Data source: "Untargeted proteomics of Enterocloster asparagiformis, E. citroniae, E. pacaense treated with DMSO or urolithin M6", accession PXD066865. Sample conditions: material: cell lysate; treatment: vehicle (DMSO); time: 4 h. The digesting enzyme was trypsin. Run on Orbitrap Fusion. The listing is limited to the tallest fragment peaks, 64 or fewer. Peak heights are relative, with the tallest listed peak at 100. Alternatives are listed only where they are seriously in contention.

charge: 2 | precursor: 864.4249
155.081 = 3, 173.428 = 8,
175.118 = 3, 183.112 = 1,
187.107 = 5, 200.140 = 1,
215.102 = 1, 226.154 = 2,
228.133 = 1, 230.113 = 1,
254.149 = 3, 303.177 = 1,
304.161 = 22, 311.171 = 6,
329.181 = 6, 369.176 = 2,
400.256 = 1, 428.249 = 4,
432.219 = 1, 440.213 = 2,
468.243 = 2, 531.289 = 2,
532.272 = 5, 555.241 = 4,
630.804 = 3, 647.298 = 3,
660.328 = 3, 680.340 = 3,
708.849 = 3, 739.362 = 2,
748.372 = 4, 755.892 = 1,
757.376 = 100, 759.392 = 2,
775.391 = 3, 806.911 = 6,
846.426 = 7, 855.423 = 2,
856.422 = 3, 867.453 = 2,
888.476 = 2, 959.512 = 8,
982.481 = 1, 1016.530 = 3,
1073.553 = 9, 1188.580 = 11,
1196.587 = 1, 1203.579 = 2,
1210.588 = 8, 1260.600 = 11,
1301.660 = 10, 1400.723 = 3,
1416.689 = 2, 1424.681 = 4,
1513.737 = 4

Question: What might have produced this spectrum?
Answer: DVPGVGEDALKDLDER, secure

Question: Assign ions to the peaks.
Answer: 757.376 is y14(2+) | 304.161 is y2 | 1260.600 is y11 | 959.512 is y8 | 311.171 is PGVG internal | 806.911 is y15(2+) | 187.107 is a2 | 532.272 is y4 | 748.372 is y14-H2O(2+) | 1513.737 is y14 | 555.241 is PGVGED internal | 1424.681 is b14 | 630.804 is y11(2+) | 647.298 is y5 | 175.118 is y1 | 775.391 is y6 | 254.149 is VPG internal | 155.081 is PG internal | 680.340 is y12(2+) | 708.849 is y13(2+) | 888.476 is y7 | 1416.689 is y13 | 1203.579 is y10 | 440.213 is PGVGE internal | 369.176 is b4 | 855.423 is parent-H2O(2+) | 468.243 is b5 | 215.102 is b2
Apparently also in the isolation window: VTQVLDGGLSVEVEGAR, 2+, precursor 864.96. Ions: 303.177 is y3 | 329.181 is b3 | 428.249 is b4 | 432.219 is y4 | 531.289 is y5 | 660.328 is y6 | 759.392 is y7 | 846.426 is y8 | 1016.530 is y10 | 1073.553 is y11 | 1188.580 is y12 | 1301.660 is y13